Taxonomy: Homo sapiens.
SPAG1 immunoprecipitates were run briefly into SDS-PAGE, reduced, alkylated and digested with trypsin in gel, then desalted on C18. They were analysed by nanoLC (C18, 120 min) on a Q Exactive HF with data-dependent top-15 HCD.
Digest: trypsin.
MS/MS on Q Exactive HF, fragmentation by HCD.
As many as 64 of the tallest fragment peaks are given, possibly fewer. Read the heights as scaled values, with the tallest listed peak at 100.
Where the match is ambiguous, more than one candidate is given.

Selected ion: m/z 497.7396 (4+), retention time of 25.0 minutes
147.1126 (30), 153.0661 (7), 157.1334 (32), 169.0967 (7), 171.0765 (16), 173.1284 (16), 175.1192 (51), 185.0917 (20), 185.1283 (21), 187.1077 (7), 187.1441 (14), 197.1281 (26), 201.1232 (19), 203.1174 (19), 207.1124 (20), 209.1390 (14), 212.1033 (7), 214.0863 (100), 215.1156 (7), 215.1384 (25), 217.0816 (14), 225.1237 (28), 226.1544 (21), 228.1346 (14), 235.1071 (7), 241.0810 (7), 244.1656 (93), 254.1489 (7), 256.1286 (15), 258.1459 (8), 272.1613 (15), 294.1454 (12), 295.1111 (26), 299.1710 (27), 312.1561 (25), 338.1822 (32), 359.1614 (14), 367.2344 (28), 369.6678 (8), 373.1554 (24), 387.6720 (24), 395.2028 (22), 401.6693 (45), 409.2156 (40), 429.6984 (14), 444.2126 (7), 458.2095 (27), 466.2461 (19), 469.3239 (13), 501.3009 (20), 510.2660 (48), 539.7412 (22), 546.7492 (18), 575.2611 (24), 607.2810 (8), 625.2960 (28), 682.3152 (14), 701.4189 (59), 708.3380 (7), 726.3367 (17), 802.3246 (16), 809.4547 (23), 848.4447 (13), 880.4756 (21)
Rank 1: (+57.02)-HEM(+15.99)PPHIYAITDTAYR (outside chance, 35%); HEM(+15.99)PPH(+57.02)IYAITDTAYR (outside chance, 20%); H(+57.02)EM(+15.99)PPHIYAITDTAYR (outside chance, 10%)
Same sequence; the site is what is uncertain.
Measured neutral mass: 1986.929 Da
Ions assigned for the first candidate:
y1	175.1192
y4	510.2660
b6 2+	401.6693
y3	409.2156
y2	338.1822
y5	625.2960
b7 2+	458.2095
b9 2+	575.2611
b8 2+	539.7412
y6	726.3367
b6	802.3246
b11 2+	682.3152
y5-H2O	607.2810
y6-H2O	708.3380